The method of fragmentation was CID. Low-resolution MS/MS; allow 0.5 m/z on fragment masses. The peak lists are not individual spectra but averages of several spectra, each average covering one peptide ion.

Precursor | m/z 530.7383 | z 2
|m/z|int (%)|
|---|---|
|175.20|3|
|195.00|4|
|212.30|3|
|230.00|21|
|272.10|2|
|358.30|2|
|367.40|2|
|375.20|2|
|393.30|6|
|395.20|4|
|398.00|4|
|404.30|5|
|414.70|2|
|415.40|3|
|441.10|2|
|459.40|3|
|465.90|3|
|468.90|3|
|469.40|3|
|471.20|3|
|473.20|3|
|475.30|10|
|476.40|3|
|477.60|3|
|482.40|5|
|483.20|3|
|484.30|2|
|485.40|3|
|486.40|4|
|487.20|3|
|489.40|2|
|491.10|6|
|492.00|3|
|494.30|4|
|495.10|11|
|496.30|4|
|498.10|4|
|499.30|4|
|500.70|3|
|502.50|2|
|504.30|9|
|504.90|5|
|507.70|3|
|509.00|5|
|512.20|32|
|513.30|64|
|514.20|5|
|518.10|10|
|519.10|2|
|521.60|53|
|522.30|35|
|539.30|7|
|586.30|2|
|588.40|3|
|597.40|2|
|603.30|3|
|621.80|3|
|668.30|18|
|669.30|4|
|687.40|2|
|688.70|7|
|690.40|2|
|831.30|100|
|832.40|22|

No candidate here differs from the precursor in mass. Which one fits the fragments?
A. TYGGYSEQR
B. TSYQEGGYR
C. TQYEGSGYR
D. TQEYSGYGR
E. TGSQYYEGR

Which one? C, TQYEGSGYR.

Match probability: 0.99
Assignments:
m/z 831.30: y7+
m/z 521.60: precursor-H2O++
m/z 832.40: y7+ 13C
m/z 230.00: b2+
m/z 668.30: y6+
m/z 504.30: b4-H2O+
m/z 539.30: y5+
m/z 393.30: b3+
m/z 482.40: y4+
m/z 395.20: y3+
m/z 669.30: y6+ 13C
m/z 175.20: y1+
m/z 375.20: b3-H2O+